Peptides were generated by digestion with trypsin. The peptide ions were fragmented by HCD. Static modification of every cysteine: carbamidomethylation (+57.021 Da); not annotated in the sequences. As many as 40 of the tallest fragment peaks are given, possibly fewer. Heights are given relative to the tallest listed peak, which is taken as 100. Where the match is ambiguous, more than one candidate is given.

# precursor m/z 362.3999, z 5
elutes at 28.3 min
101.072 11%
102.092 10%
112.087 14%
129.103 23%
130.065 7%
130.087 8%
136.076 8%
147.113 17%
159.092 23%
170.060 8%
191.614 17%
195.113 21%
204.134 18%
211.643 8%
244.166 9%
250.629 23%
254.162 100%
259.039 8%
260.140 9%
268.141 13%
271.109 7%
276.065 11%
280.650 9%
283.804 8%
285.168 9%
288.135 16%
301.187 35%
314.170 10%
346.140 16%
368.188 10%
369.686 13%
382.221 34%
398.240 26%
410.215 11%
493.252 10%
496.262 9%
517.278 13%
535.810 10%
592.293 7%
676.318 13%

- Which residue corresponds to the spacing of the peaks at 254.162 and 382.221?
  The gap comes to 128.059. The residue that fits is glutamine (Q), residue mass 128.059.

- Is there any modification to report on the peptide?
  No, none.

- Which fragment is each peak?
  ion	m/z
y_1 +K	147.113
y_2 +G	204.134
y_3 +P	301.187
y_4 +P	398.240
y_10^2+	535.810
b_2 +RP	254.162
b_3 +Q	382.221
b_3^2+	191.614
b_5 +GG	496.262
b_7^2+ +NQ	369.686
y_1-H2O	129.103
y_1-NH3	130.087
b_6-H2O	592.293
internal PP	195.113
internal QR	285.168
Imm-Q	101.072
Imm-R-NH3	112.087

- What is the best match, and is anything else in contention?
  RPQGGNQPQRPPPPPGK
Posterior probability: 0.99
Alternatives: none

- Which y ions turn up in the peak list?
  y1, y2, y3, y4 and y10.

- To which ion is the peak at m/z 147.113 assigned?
  m/z 147.113 is labelled y_1, which refers to the last residue (K), charge 1+.